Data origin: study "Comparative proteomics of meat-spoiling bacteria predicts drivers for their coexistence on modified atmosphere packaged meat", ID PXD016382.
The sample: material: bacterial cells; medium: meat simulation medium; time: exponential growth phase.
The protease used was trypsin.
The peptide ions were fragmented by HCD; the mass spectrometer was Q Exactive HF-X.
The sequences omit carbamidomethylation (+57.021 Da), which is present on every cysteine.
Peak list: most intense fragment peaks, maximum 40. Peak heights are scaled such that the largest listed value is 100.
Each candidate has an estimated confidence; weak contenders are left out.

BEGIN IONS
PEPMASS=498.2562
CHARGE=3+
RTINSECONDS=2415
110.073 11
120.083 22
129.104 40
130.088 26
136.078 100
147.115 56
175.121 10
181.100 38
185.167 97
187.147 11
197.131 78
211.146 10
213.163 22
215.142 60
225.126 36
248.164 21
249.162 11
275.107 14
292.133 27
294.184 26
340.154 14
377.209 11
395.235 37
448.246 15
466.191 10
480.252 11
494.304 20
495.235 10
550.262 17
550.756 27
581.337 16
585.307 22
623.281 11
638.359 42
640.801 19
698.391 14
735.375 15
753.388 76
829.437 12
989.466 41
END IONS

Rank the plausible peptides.
VIYQCMLHATEK - almost certain

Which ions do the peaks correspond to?
mz,ion
110.073,immonium H
129.104,y1-H2O+
130.088,y1-NH3+
136.078,immonium Y
147.115,y1+
185.167,a2+
213.163,b2+
292.133,int YQ
377.209,y3+
448.246,y4+
495.235,y8++
550.262,b9-NH3++
550.756,y9-NH3++
585.307,y5+
640.801,y10++
698.391,y6+
829.437,y7+
989.466,y8+

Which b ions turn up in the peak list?
b2.

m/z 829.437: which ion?
m/z 829.437, ion y7+, the last 7 residues (MLHATEK), charge 1+.

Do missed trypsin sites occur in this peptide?
Missed sites: 0.

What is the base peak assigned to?
The peak at m/z 136.078 comes from immonium Y, that is, the immonium ion of tyrosine.